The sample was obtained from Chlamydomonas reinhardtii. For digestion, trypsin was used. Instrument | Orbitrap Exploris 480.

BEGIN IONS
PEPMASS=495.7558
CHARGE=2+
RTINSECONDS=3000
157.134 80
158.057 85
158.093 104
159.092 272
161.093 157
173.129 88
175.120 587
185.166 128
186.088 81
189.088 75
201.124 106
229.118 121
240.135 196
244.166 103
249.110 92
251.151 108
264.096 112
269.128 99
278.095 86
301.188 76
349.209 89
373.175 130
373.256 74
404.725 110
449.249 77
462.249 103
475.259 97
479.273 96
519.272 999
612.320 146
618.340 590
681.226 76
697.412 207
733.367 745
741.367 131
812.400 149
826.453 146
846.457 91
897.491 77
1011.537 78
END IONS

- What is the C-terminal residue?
  Arginine, i.e. R.

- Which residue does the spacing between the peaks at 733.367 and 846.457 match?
  The distance between the peaks is 113.090, which fits the residue mass of leucine or isoleucine (L/I), 113.084.

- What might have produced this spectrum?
  GSLDVGGVMR
Match confidence: 0.99

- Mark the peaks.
  175.120 -> y1+, 462.249 -> y4+, 519.272 -> y5+, 618.340 -> y6+, 733.367 -> y7+, 846.457 -> y8+, 373.175 -> b4+, 158.093 -> y1-NH3+, 240.135 -> b3-H2O+, 173.129 -> SL-CO internal, 201.124 -> SL internal, 229.118 -> LD internal

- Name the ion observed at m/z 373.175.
  m/z 373.175 = b4+; the first 4 residues (GSLD), charge 1+.

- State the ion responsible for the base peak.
  That's y5+ at m/z 519.272, in other words the last 5 residues (GGVMR), charge 1+.

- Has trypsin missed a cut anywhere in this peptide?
  There are none.

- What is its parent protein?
  Uncharacterized protein (CHLRE_02g095111v5, A0A2K3E1T7), residues 428 to 437.